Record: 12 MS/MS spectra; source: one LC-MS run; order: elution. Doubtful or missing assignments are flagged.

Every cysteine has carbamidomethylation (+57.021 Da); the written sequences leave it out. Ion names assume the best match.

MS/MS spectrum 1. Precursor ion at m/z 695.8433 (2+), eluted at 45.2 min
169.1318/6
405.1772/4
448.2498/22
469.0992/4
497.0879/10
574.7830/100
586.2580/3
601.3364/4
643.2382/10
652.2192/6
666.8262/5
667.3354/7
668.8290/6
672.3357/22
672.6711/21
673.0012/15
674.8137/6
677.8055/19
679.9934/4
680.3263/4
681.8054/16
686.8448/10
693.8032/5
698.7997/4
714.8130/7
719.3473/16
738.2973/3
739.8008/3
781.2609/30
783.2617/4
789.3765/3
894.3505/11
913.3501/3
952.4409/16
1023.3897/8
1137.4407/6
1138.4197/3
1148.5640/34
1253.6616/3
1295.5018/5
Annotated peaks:
- 789.3765: y7
- 952.4409: y8
- 1148.5640: y10
- 574.7830: y10++
- 686.8448: precursor-H2O++
Best candidate: LEPVYNDNGEIK
Est. probability: 0.90

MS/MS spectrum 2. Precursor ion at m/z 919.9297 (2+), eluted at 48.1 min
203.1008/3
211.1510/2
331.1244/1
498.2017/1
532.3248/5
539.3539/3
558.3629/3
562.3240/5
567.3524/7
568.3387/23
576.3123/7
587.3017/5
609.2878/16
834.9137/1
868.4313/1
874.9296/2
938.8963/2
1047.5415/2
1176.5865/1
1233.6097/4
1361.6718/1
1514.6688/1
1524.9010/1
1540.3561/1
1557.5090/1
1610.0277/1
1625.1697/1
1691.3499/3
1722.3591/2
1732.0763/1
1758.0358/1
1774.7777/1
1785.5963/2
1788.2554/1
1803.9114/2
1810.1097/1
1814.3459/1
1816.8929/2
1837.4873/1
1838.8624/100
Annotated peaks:
- 1047.5415: y11
- 1176.5865: y12
- 1233.6097: y13
- 1361.6718: y14
- 331.1244: b3
- 1838.8624: precursor
Best candidate: NSEFQGEGTSSGEGIAIR
Est. probability: 0.90

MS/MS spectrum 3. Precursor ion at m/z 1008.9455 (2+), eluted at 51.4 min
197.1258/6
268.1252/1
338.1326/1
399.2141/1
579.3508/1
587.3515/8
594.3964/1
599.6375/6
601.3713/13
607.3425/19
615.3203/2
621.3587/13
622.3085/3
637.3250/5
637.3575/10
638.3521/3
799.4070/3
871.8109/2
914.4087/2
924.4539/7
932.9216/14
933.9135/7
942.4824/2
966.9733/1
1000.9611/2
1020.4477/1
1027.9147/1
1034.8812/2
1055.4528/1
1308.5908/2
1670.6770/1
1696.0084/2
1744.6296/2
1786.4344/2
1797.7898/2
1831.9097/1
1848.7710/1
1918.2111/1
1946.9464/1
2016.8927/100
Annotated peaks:
- 1055.4528: y9
- 1308.5908: y12
- 1670.6770: y15-NH3
- 197.1258: b2-H2O
- 2016.8927: precursor
Best candidate: ITDESYGPVCYAVNDGEK
Est. probability: 0.60
Other possibilities: other - 0.40

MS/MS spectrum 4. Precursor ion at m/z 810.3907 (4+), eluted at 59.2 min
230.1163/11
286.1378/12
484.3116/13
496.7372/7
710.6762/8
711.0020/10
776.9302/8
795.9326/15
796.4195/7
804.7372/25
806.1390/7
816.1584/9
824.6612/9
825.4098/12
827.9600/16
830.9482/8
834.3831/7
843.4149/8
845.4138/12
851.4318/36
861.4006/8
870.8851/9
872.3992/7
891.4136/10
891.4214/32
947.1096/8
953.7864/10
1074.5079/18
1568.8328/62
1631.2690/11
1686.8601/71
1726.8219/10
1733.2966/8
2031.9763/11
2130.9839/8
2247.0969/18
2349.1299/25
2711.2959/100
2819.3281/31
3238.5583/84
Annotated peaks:
- 891.4214: y8
- 496.7372: y9++
- 2711.2959: y26
- 1074.5079: b21++
- 2247.0969: b22
- 2130.9839: b21-NH3
- 806.1390: precursor-NH3++++
- 3238.5583: precursor
- 286.1378: internal TPS
Best candidate: GGLYHSQSGEAYFAHTAGLTVVTPSNPYDAK
Est. probability: 0.60
Other possibilities: other - 0.40

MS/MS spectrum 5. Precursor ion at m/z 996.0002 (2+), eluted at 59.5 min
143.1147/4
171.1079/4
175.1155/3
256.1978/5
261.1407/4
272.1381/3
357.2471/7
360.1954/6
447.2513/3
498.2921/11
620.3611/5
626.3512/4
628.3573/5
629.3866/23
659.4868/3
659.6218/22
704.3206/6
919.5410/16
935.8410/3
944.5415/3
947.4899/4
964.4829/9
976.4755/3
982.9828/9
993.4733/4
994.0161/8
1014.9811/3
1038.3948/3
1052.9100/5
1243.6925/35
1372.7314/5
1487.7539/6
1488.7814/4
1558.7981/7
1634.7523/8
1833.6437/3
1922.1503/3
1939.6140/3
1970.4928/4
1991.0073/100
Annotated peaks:
- 357.2471: y3
- 1634.7523: b14
- 1991.0073: precursor
Best candidate: ISQVEEDIQSNDYIPIK
Est. probability: 0.60
Other possibilities: other - 0.40

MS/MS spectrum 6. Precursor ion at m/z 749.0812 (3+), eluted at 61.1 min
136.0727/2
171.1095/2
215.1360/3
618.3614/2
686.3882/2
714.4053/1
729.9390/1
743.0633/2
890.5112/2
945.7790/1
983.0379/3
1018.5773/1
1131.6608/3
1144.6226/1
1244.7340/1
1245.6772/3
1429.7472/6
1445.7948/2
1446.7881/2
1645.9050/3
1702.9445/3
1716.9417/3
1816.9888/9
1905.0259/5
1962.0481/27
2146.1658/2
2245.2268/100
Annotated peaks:
- 1144.6226: y10
- 1245.6772: y11
- 1445.7948: y13
- 1645.9050: y15
- 1716.9417: y16
- 1905.0259: y18
- 1962.0481: y19
- 2146.1658: y21
- 2245.2268: precursor
- 1446.7881: y13 isotope
Best candidate: VAIGSTASISITDVGKNEELLK
Est. probability: 0.90

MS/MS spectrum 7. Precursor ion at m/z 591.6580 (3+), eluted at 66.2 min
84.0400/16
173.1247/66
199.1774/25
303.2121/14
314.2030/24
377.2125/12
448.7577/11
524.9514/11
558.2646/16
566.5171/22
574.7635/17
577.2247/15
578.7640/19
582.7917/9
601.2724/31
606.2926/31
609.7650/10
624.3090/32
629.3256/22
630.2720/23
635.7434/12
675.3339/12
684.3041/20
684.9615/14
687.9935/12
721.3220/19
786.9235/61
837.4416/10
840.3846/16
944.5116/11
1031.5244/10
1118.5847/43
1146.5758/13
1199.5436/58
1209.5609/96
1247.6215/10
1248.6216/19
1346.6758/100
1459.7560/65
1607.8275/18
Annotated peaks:
- 944.5116: y8
- 1031.5244: y9
- 1146.5758: y10
- 1247.6215: y11
- 624.3090: y11++
- 1346.6758: y12
- 1459.7560: y13
- 786.9235: y14++
- 524.9514: y14+++
- 314.2030: b3
Best candidate: SILIVTDSPMHLTAFK
Est. probability: 0.90

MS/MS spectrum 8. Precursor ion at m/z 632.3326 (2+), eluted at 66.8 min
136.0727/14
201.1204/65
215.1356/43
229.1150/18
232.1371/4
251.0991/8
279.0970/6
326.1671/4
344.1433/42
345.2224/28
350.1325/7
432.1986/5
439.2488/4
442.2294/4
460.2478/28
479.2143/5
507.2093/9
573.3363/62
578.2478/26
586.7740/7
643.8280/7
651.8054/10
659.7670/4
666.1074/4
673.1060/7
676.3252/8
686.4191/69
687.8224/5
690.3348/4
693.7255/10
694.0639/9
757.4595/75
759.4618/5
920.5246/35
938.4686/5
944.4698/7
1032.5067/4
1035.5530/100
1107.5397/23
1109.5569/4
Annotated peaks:
- 232.1371: y2
- 345.2224: y3
- 460.2478: y4
- 573.3363: y5
- 686.4191: y6
- 757.4595: y7
- 920.5246: y8
- 1035.5530: y9
- 229.1150: b2
- 344.1433: b3
- 507.2093: b4
- 578.2478: b5
- 1032.5067: b9
- 201.1204: a2
- 479.2143: a4
- 279.0970: internal DY
- 350.1325: internal DYA
- 136.0727: immonium Y
Best candidate: DIDYAILDIGR
Est. probability: 0.99

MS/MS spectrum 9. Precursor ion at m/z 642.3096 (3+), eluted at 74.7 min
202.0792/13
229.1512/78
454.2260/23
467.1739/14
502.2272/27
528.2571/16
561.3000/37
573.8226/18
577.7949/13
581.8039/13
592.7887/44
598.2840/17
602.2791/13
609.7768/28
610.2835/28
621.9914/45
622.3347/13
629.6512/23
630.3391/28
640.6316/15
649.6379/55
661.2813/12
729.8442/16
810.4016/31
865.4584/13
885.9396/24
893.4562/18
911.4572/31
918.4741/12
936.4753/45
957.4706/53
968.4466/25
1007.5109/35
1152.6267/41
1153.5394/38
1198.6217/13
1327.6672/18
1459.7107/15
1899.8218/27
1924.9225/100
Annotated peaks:
- 454.2260: y4
- 810.4016: y7
- 957.4706: y8
- 1198.6217: y10
- 1327.6672: y11
- 968.4466: b8
- 467.1739: b4-H2O
- 1924.9225: precursor
Best candidate: EPEEIEQIFDQISYGK
Est. probability: 0.90

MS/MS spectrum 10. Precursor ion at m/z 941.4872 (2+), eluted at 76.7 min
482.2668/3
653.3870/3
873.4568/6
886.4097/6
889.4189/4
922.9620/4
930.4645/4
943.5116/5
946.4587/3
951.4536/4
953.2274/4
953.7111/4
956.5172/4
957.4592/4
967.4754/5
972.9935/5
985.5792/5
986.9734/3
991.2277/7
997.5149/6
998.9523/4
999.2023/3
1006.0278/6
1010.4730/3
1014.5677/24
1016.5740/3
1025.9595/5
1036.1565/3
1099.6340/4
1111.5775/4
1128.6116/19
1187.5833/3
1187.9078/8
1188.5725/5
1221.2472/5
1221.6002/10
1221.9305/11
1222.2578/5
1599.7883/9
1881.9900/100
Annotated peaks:
- 653.3870: b6
Best candidate: TELPVIIFPGSSDMFTK
Est. probability: 0.60
Other possibilities: other - 0.40

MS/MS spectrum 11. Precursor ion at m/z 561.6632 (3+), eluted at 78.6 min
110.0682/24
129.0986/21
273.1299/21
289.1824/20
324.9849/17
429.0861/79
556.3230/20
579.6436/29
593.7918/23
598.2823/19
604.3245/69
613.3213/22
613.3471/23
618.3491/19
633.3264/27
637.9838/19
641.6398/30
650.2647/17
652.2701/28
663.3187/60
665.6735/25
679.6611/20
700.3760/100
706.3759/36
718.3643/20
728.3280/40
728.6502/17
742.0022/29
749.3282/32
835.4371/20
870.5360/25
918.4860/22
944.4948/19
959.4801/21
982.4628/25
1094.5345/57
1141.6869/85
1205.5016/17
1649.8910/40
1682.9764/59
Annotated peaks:
- 556.3230: y5
- 613.3471: y6
- 700.3760: y7
- 870.5360: b8
- 1682.9764: precursor
Best candidate: SLKELVSLISGLNPGR
Est. probability: 0.90

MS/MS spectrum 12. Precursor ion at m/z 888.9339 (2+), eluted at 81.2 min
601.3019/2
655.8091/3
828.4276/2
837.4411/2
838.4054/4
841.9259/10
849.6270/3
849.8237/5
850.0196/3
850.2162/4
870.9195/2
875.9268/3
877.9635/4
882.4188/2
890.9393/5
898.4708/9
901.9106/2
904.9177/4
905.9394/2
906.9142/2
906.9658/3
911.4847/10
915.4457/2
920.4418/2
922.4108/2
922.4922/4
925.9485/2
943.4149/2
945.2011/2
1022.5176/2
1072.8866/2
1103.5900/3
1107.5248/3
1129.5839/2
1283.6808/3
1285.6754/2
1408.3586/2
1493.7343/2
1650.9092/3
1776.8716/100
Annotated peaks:
- 1107.5248: y9
- 1493.7343: y12
- 838.4054: b8-H2O
- 1776.8716: precursor
Best candidate: SPVSWIGEWQTLMDK
Est. probability: 0.60
Other possibilities: other - 0.40

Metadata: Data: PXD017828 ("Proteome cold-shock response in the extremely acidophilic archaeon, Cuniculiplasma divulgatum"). Source species: Cuniculiplasma divulgatum. Cells bead-beaten in ammonium bicarbonate with protease inhibitors; RapiGest denaturation, DTT/iodoacetamide, overnight trypsin digestion; glycophosphorylase B standard spiked; nanoACQUITY UPLC with SYNAPT G2-Si label-free quantification. Recorded for this sample: strain: S5 (JCM 30642T); material: cells; medium: modified DSMZ medium 88. Proteins were digested with trypsin.